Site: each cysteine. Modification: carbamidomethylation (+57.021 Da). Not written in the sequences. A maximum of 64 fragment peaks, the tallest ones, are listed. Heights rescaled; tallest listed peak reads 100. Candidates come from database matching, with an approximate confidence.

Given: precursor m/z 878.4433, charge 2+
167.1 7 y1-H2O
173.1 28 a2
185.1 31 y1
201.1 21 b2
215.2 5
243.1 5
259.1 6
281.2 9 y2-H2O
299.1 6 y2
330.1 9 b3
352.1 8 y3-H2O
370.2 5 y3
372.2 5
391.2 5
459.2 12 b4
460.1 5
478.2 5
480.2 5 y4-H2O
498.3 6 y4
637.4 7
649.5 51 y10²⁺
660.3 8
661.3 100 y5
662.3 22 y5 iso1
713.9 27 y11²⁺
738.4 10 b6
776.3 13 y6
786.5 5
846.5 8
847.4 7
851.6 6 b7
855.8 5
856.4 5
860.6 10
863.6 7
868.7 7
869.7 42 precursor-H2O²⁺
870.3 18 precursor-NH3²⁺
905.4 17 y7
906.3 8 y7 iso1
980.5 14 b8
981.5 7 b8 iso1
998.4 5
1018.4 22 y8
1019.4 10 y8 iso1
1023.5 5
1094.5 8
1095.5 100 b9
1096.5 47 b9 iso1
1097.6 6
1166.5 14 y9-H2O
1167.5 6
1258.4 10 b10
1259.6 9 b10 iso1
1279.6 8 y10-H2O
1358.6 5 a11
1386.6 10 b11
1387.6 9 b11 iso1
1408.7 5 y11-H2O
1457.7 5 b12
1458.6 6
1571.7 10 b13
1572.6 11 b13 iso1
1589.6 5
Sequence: SLEELR(+10)LEDYQANR(+10)
Probability: 99%
Modifications: a heavy SILAC label on R6 and a heavy SILAC label on R14
Chemical formula: C61[13C]12H118N14[15N]8O27
Error: +1.0 ppm
Share of listed intensity explained: 84%
Cleavages seen: 11 of 13
Source protein: Nuclear pore complex protein Nup98-Nup96 (NUP98, P52948)
Position in protein: 199-212
Organism: Homo sapiens
Precursor neutral mass: 1754.872 Da

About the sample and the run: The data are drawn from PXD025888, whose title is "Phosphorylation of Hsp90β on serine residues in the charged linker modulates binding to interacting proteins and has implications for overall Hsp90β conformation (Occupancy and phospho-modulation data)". organism=Homo sapiens. The peptides were measured on Orbitrap Fusion. The fragment scans are low resolution (about ±0.5 m/z).